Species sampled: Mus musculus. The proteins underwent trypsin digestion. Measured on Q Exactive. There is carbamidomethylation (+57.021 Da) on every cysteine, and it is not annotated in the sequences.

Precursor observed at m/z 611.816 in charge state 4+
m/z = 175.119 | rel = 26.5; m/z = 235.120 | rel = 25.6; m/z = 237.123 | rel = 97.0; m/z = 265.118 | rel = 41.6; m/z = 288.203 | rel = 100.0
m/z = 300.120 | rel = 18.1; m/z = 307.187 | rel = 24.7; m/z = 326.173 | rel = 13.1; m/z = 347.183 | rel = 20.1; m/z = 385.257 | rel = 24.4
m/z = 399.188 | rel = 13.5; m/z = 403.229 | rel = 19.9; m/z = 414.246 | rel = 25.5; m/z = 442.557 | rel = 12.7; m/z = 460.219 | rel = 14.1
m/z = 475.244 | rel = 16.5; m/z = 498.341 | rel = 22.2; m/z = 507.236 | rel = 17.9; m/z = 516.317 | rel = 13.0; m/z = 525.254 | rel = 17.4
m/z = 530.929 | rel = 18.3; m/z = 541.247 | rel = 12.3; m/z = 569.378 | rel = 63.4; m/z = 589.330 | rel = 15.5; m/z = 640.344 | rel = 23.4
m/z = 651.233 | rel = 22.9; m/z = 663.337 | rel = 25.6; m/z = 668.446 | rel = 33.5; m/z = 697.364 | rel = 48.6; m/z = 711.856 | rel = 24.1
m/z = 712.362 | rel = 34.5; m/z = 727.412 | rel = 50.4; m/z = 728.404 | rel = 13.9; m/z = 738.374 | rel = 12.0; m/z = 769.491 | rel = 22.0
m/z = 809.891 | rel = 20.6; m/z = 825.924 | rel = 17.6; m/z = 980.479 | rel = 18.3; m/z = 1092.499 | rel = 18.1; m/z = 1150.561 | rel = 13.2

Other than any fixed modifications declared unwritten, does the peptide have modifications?
No modifications to list.

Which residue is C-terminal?
Residue: arginine (R).

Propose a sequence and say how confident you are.
CSEHHISIQKPSDVVNPLDLR - 99%

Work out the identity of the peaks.
175.119 [y1], 288.203 [y2], 300.120 [PSD internal], 307.187 [y5²⁺], 326.173 [PLD internal], 399.188 [PSDV internal], 403.229 [y3], 475.244 [HHIS internal], 507.236 [b13³⁺], 516.317 [y4], 651.233 [b5], 727.412 [y6], 809.891 [b14²⁺], 1092.499 [b9]

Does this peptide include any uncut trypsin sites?
Zero.

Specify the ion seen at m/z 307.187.
Ion y5²⁺ is the peak at m/z 307.187: the last 5 residues (PLDLR), charge 2+.

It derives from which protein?
Integrin alpha-2 (Itga2, Q62469), residues 734 to 754.

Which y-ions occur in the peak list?
y1, y2, y3, y4, y5 and y6.